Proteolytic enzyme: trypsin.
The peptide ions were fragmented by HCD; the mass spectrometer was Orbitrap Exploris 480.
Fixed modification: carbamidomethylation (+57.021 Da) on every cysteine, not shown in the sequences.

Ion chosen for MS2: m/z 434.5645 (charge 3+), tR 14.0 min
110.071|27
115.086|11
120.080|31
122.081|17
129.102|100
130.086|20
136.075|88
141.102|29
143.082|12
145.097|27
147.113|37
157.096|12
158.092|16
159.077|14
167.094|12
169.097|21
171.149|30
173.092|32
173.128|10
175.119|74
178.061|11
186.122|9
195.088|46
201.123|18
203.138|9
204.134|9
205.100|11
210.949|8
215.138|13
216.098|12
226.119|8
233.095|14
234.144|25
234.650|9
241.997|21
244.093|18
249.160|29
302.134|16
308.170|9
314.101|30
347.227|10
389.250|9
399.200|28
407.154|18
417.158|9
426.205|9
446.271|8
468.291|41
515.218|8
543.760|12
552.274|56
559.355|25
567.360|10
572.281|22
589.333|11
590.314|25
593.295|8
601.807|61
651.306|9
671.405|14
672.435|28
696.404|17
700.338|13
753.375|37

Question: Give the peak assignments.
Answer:
* 175.119 = y1 +R
* 389.250 = y3 +TL
* 589.333 = y5 +AE
* 552.274 = y9(2+)
* 601.807 = y10(2+) +V
* 158.092 = y1-17
* 186.122 = y3-18(2+)
* 543.760 = y9-17(2+)
* 593.295 = y10-17(2+)
* 171.149 = a2
* 417.158 = int(DAET)
* 515.218 = int(NRED)

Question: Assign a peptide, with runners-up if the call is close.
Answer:
1. VVNREDAETLR (0.99)
Probably mixed in: TAEVPPVR (2+, m/z 434.75): b2 173.092, b3 302.134, y4 468.291, y5 567.360, y6 696.404